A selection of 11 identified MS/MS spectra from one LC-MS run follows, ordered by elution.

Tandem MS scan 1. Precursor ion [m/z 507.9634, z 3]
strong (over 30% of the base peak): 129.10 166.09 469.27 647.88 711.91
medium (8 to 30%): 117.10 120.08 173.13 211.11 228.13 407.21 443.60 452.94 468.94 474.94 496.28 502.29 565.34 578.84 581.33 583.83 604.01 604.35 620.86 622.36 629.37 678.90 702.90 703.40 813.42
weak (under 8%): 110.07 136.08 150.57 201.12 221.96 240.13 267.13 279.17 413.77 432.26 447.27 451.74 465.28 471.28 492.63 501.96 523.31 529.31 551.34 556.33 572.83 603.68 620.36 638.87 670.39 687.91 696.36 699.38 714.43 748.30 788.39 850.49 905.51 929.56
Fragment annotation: 166.09 (y1 +F); 279.17 (y2 +L); 581.33 (y5 +SKS); 696.36 (y6 +D); 583.83 (y10^2); 647.88 (y11^2 +K); 711.91 (y12^2 +Q); 474.94 (y12^3); 228.13 (b2 +VQ); 413.77 (b7^2); 471.28 (b8^2 +D); 578.84 (b10^2 +SK); 622.36 (b11^2 +S); 678.90 (b12^2 +L); 905.51 (y8-H2O); 638.87 (y11-H2O^2); 702.90 (y12-H2O^2); 703.40 (y12-NH3^2); 211.11 (b2-NH3); 670.39 (b12-NH3^2); 501.96 (precursor-H2O^3); 502.29 (precursor-NH3^3); 173.13 (internal SL-CO); 201.12 (internal SL); 120.08 (imm(F))
Sequences that fit:
1) VQKSRKVDSKSLF, probability 0.99
Theoretical neutral mass: 1520.8675 Da; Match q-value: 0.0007; Protein's organism: Homo sapiens; Observed mass: 1520.868 Da; Residues the ladder does not order: S4-V7, S9-K10

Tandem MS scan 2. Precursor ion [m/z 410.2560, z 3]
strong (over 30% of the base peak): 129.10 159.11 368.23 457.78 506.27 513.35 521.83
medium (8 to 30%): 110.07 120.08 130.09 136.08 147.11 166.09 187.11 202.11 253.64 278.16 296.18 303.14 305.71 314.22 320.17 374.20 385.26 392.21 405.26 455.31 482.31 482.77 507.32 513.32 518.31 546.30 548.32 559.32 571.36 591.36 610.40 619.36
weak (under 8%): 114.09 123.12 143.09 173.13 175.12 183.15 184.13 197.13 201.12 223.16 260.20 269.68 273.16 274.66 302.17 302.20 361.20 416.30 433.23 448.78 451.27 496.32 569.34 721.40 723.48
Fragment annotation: 147.11 (y1 +K); 416.30 (y3 +LR); 513.35 (y4 +P); 610.40 (y5 +P); 305.71 (y5^2); 723.48 (y6 +L); 521.83 (y8^2 +YR); 571.36 (y9^2 +V); 187.11 (b2 +SV); 506.27 (b4 +YR); 253.64 (b4^2); 619.36 (b5 +L); 129.10 (y1-H2O); 130.09 (y1-NH3); 496.32 (y4-NH3); 513.32 (y8-NH3^2); 159.11 (a2); 591.36 (a5); 320.17 (internal YR); 136.08 (imm(Y))
Sequences that fit:
1) SVYRLPPLRK, probability 0.99
Theoretical neutral mass: 1227.7452 Da; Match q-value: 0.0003; Protein's organism: Homo sapiens; Observed mass: 1227.746 Da; Residues the ladder does not order: Y3-R4, L8-R9

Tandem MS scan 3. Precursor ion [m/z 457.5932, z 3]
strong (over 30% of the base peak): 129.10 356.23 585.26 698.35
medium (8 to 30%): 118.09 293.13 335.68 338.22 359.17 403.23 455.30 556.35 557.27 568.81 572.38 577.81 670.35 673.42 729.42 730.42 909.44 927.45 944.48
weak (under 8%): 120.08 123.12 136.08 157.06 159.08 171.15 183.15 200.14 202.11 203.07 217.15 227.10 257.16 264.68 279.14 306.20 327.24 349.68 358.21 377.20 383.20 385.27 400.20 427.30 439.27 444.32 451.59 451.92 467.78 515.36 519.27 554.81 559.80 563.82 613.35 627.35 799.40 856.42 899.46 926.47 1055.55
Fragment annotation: 118.09 (y1 +V); 217.15 (y2 +V); 444.32 (y4 +KV); 515.36 (y5 +A); 572.38 (y6 +G); 673.42 (y7 +T); 203.07 (b2 +SD); 359.17 (b3 +R); 585.26 (b5 +PE); 293.13 (b5^2); 698.35 (b6 +L); 349.68 (b6^2); 799.40 (b7 +T); 400.20 (b7^2); 856.42 (b8 +G); 927.45 (b9 +A); 1055.55 (b10 +K); 577.81 (b11^2 +V); 627.35 (b12^2 +V); 909.44 (b9-H2O); 519.27 (b10-H2O^2); 568.81 (b11-H2O^2); 557.27 (a5); 670.35 (a6); 899.46 (a9); 451.59 (precursor-H2O^3); 159.08 (internal TG); 200.14 (internal AK); 227.10 (internal PE); 257.16 (internal GAK); 327.24 (internal KVV); 356.23 (internal GAKV); 358.21 (internal TGAK); 383.20 (internal RPE); 451.92 (precursor-H2O^3 isotope)
Sequences that fit:
1) SDRPELTGAKVVV, probability 0.99
Theoretical neutral mass: 1369.7565 Da; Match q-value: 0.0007; Protein's organism: Homo sapiens; Observed mass: 1369.758 Da; Residues the ladder does not order: S1-D2, P4-E5

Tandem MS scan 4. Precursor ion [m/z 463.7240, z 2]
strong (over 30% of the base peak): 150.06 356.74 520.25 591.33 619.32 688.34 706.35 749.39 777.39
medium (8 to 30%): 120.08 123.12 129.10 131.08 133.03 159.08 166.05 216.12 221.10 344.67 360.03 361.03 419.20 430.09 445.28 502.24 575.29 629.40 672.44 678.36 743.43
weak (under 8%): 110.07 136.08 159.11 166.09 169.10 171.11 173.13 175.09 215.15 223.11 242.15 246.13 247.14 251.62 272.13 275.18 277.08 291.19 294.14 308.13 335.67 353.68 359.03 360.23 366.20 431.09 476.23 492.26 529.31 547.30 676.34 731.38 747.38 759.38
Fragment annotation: 150.06 (y1 +M); 221.10 (y2 +A); 308.13 (y3 +S); 272.13 (b2 +RD); 419.20 (b3 +F); 520.25 (b4 +T); 619.32 (b5 +V); 706.35 (b6 +S); 353.68 (b6^2); 777.39 (b7 +A); 502.24 (b4-H2O); 251.62 (b4-H2O^2); 688.34 (b6-H2O); 344.67 (b6-H2O^2); 759.38 (b7-H2O); 492.26 (a4); 591.33 (a5); 678.36 (a6); 749.39 (a7); 131.08 (internal SA-CO); 159.08 (internal SA); 120.08 (imm(F))
Sequences that fit:
1) RDFTVSAM, probability 0.99
Theoretical neutral mass: 925.4328 Da; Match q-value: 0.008; Protein's organism: Homo sapiens; Observed mass: 925.433 Da; Residues the ladder does not order: R1-D2

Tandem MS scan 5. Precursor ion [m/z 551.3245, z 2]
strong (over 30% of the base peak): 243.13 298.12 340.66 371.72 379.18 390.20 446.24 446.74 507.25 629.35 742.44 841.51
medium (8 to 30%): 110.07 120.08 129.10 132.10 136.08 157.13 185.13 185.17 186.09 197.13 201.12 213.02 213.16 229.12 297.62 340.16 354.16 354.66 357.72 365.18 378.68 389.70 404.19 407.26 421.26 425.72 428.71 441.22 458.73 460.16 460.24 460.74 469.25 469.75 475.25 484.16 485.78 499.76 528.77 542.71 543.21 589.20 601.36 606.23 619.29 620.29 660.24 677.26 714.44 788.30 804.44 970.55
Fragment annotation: 132.10 (y1 +L); 804.44 (y7); 185.13 (b2 +AL); 629.35 (b6); 742.44 (b7 +I); 371.72 (b7^2); 841.51 (b8 +V); 421.26 (b8^2); 970.55 (b9 +E); 485.78 (b9^2); 243.13 (y2-H2O); 157.13 (a2); 601.36 (a6); 714.44 (a7); 110.07 (imm(H))
Sequences that fit:
1) ALLHGHIVEL, probability 0.99
Theoretical neutral mass: 1100.6342 Da; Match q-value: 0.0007; Protein's organism: Homo sapiens; Observed mass: 1100.634 Da; Residues the ladder does not order: A1-L2, H4-H6

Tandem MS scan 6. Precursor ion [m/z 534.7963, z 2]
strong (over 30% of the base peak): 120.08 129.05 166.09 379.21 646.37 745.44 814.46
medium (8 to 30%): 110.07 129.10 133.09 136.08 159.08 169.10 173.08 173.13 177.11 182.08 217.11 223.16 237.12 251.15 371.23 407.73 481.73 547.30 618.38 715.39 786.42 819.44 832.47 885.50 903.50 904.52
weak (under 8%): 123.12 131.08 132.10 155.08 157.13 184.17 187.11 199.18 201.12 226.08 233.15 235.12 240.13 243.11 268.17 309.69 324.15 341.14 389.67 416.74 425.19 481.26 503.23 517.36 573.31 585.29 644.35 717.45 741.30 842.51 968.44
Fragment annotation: 166.09 (y1 +F); 237.12 (y2 +A); 324.15 (y3 +S); 379.21 (b3 +LQH); 547.30 (b5 +PA); 646.37 (b6 +V); 745.44 (b7 +V); 832.47 (b8 +S); 416.74 (b8^2); 903.50 (b9 +A); 814.46 (b8-H2O); 407.73 (b8-H2O^2); 885.50 (b9-H2O); 618.38 (a6); 717.45 (a7); 131.08 (internal SA-CO); 159.08 (internal SA); 169.10 (internal PA); 187.11 (internal VS); 235.12 (internal HP); 268.17 (internal PAV); 110.07 (imm(H)); 120.08 (imm(F))
Sequences that fit:
1) LQHPAVVSAF, probability 0.98
Theoretical neutral mass: 1067.5764 Da; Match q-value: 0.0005; Protein's organism: Homo sapiens; Observed mass: 1067.578 Da; Residues the ladder does not order: L1-H3, P4-A5

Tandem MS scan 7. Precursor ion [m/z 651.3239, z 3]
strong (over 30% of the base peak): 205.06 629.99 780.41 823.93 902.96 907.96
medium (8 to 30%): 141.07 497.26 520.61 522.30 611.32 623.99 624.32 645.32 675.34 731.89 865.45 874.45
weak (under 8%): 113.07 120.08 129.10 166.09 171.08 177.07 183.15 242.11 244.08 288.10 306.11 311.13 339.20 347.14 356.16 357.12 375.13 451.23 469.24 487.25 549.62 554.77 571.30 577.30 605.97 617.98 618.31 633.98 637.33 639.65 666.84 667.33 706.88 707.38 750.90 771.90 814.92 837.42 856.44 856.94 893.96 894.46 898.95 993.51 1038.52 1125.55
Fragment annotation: 166.09 (y1 +F); 522.30 (y4 +RSI); 637.33 (y5 +D); 837.42 (y7 +AE); 993.51 (y8 +R); 497.26 (y8^2); 554.77 (y9^2 +D); 611.32 (y10^2 +I); 675.34 (y11^2 +Q); 731.89 (y12^2 +L); 780.41 (y13^2 +P); 823.93 (y14^2 +S); 549.62 (y14^3); 874.45 (y15^2 +T); 902.96 (y16^2 +G); 205.06 (b2 +M[Oxidation]G); 306.11 (b3 +T); 666.84 (y11-NH3^2); 771.90 (y13-NH3^2); 814.92 (y14-H2O^2); 865.45 (y15-H2O^2); 141.07 (b2-CH4SO); 242.11 (b3-CH4SO); 288.10 (b3-H2O); 375.13 (b4-H2O); 177.07 (a2); 629.99 (precursor-CH4SO^3); 645.32 (precursor-H2O^3); 339.20 (internal PLQ); 120.08 (imm(F)); 667.33 (y11-NH3^2 isotope)
Sequences that fit:
1) M[Oxidation]GTSPLQIDRAEDRSIF, probability 0.99
Theoretical neutral mass: 1950.9469 Da; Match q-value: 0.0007; Protein's organism: Homo sapiens; Observed mass: 1950.950 Da; Residues the ladder does not order: A11-E12, R14-I16

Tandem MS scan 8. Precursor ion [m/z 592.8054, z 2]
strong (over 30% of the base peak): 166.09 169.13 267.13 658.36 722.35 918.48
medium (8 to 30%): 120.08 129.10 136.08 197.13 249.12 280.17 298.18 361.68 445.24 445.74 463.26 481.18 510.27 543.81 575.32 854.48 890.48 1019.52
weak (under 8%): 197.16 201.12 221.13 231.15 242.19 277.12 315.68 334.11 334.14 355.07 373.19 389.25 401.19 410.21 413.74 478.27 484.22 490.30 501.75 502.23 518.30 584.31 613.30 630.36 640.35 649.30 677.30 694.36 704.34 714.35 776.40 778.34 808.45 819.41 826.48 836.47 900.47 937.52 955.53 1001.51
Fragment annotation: 166.09 (y1 +F); 267.13 (y2 +T); 463.26 (y4 +PV); 242.19 (b2 +KI); 389.25 (b3 +F); 518.30 (b4 +E); 575.32 (b5 +G); 722.35 (b6 +M[Oxidation]); 361.68 (b6^2); 819.41 (b7 +P); 410.21 (b7^2); 918.48 (b8 +V); 1019.52 (b9 +T); 510.27 (b9^2); 249.12 (y2-H2O); 445.24 (y4-H2O); 649.30 (y6-H2O); 778.34 (y7-H2O); 658.36 (b6-CH4SO); 704.34 (b6-H2O); 854.48 (b8-CH4SO); 900.47 (b8-H2O); 955.53 (b9-CH4SO); 1001.51 (b9-H2O); 501.75 (b9-NH3^2); 490.30 (a4); 694.36 (a6); 890.48 (a8); 169.13 (internal PV-CO); 197.13 (internal PV); 201.12 (internal VT); 277.12 (internal FE); 280.17 (internal PVT-H2O); 298.18 (internal PVT); 334.11 (internal EGM[Oxidation]); 334.14 (internal FEG); 401.19 (internal GM[Oxidation]PV); 481.18 (internal FEGM[Oxidation]); 120.08 (imm(F))
Sequences that fit:
1) KIFEGM[Oxidation]PVTF, probability 0.99
Theoretical neutral mass: 1183.5947 Da; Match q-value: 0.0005; Protein's organism: Homo sapiens; Observed mass: 1183.596 Da; Residues the ladder does not order: K1-I2

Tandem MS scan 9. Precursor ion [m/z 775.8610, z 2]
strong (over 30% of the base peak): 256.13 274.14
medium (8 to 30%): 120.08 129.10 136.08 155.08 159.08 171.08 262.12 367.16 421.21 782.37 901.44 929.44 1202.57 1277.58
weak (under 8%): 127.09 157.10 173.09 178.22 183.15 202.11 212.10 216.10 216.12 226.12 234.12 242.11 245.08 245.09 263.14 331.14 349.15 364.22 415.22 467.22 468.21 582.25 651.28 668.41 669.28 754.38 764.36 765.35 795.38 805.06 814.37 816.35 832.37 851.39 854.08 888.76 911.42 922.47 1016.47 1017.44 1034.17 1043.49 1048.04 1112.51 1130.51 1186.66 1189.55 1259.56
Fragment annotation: 274.14 (y3 +PGT); 421.21 (y4 +F); 1202.57 (y12); 262.12 (b2 +NF); 349.15 (b3 +S); 816.35 (b8); 1130.51 (b11 +NSL); 1277.58 (b12 +F); 159.08 (y2-H2O); 256.13 (y3-H2O); 245.09 (b2-NH3); 331.14 (b3-H2O); 1112.51 (b11-H2O); 1259.56 (b12-H2O); 234.12 (a2); 127.09 (internal PG-CO); 155.08 (internal PG); 216.10 (internal TN); 367.16 (internal PPGD); 468.21 (internal PPGDT); 582.25 (internal PPGDTN); 120.08 (imm(F))
Sequences that fit:
1) NFSPPGDTNSLFPGT, probability 0.90
Theoretical neutral mass: 1549.7049 Da; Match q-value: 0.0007; Protein's organism: Homo sapiens; Observed mass: 1549.707 Da; Residues the ladder does not order: N1-F2, P4-T8, N9-L11, P13-T15

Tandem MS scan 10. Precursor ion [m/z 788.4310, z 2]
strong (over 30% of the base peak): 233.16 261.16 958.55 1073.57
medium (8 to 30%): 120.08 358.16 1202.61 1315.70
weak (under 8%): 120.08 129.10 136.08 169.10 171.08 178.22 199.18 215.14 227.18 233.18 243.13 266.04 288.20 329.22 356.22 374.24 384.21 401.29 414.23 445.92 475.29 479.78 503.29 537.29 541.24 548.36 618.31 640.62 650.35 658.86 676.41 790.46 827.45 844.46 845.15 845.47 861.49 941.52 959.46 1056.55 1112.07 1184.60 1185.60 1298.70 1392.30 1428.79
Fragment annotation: 288.20 (y2 +RL); 401.29 (y3 +L); 548.36 (y4 +F); 676.41 (y5 +Q); 790.46 (y6 +N); 861.49 (y7 +A); 958.55 (y8 +P); 479.78 (y8^2); 1073.57 (y9 +D); 537.29 (y9^2); 1202.61 (y10 +E); 1315.70 (y11 +L); 1428.79 (y12 +L); 261.16 (b2 +FL); 374.24 (b3 +L); 503.29 (b4 +E); 618.31 (b5 +D); 844.46 (y7-NH3); 941.52 (y8-NH3); 1056.55 (y9-NH3); 1184.60 (y10-H2O); 1185.60 (y10-NH3); 233.16 (a2); 475.29 (a4); 169.10 (internal PA); 199.18 (internal LL-CO); 215.14 (internal LE-CO); 227.18 (internal LL); 243.13 (internal LE); 356.22 (internal LLE); 358.16 (internal LED); 120.08 (imm(F))
Sequences that fit:
1) FLLEDPANQFLRL, probability 0.99
Theoretical neutral mass: 1574.8457 Da; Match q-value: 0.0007; Protein's organism: Homo sapiens; Observed mass: 1574.847 Da; Residues the ladder does not order: R12-L13

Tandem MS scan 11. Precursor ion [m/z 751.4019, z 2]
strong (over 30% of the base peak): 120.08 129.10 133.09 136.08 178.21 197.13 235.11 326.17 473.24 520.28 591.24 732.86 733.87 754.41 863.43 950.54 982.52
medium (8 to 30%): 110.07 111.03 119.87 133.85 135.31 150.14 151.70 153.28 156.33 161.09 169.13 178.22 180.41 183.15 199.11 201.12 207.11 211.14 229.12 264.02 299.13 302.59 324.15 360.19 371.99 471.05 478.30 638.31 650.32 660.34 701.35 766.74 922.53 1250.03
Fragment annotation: 161.09 (y2 +AA); 324.15 (y3 +Y); 520.28 (y5 +PV); 229.12 (b2 +VE); 326.17 (b3 +P); 701.35 (b6 +IDF); 982.52 (b9 +PIA); 201.12 (a2); 360.19 (internal PVY); 473.24 (internal PIDF); 478.30 (internal PIAPV); 120.08 (imm(F)); 136.08 (imm(Y))
Sequences that fit:
1) VEPIDFPIAPVYAA, probability 0.90
Theoretical neutral mass: 1500.7864 Da; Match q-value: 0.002; Protein's organism: Homo sapiens; Observed mass: 1500.789 Da; Residues the ladder does not order: V1-E2, I4-F6, P7-A9, P10-V11

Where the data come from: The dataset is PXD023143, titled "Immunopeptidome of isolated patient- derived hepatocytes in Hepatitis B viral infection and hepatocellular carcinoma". Sample species: Homo sapiens. The sample: extract: HLA-I bound peptides (immunoprecipitation). The peptides were not produced by a protease digestion step. MS instrument: Orbitrap Fusion Lumos | fragmentation: HCD.